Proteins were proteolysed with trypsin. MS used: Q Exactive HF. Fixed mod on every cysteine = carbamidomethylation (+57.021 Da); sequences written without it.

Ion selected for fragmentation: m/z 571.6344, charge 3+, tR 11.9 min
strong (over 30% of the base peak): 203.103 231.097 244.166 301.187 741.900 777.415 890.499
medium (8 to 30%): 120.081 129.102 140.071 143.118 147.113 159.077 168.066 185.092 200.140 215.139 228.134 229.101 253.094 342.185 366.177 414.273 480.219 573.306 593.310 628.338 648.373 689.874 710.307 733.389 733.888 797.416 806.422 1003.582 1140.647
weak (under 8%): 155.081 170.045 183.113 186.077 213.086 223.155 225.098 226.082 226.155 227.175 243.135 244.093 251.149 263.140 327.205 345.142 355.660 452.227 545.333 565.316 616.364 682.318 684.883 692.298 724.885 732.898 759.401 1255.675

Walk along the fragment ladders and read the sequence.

Given a precursor m/z of 571.6344 and a charge of 3+, the neutral mass equals 1711.881 Da.

y ions: C-terminus first, starting mass water plus a proton (19.018):
y1 147.113: +128.095 = K
y2 244.166: +97.053 = P
y3 301.187: +57.021 = G
y4 414.273: +113.086 = L/I
y6 648.373: +234.100 = possibly A + Y, or F + S, or H + P (order not shown)
y7 777.415: +129.042 = E
y8 890.499: +113.084 = L/I
y9 1003.582: +113.083 = L/I
y10 1140.647: +137.065 = H
y11 1255.675: +115.028 = D
Remaining mass between the last y ion and MH+: 457.21 = an unresolved gap

Reading the b ions from the N-terminus, with a proton (1.007) as the start:
b2 231.097: +230.090 = possibly E + T, or M + V (order not shown)
b3 345.142: +114.045 = N
b? 710.307: +365.165 = an unresolved gap

From b 345.142, y 1255.675 and the neutral mass: 113.08 = L/I

Putting the steps together: [gap 230.090]NLDHLLE[gap 234.100]LGPK. This is not a full sequence. L is written for L/I.

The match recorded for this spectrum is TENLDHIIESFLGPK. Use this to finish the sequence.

230.090 = TE (calculated 230.090)
234.100 = SF (calculated 234.100)
The peptide's calculated mass is 1711.878 Da.

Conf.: 0.99
Ion assignments: 203.103 is a2; 890.499 is y8; 301.187 is y3; 231.097 is b2; 741.900 is y13 2+; 777.415 is y7; 244.166 is y2; 1003.582 is y9; 253.094 is int(DH); 648.373 is y6; 366.177 is int(LDH); 200.140 is int(NL-CO); 480.219 is int(NLDH); 414.273 is y4; 120.081 is imm F; 797.416 is y14-H2O 2+; 733.888 is y13-NH3 2+ isotope; 129.102 is y1-H2O; 710.307 is b6; 215.139 is int(IE-CO); 628.338 is y11 2+; 806.422 is y14 2+; 228.134 is int(NL); 147.113 is y1; 1140.647 is y10; 733.389 is y13-NH3 2+; 225.098 is int(DH-CO); 226.155 is y2-H2O; 223.155 is int(HI-CO); 1255.675 is y11; 759.401 is y7-H2O; 227.175 is int(II); 345.142 is b3; 213.086 is b2-H2O; 682.318 is a6; 155.081 is int(GP); 244.093 is int(EN); 243.135 is int(IE); 684.883 is y12 2+; 226.082 is int(EN-H2O); 732.898 is y13-H2O 2+; 251.149 is int(HI); 355.660 is b6 2+; 692.298 is b6-H2O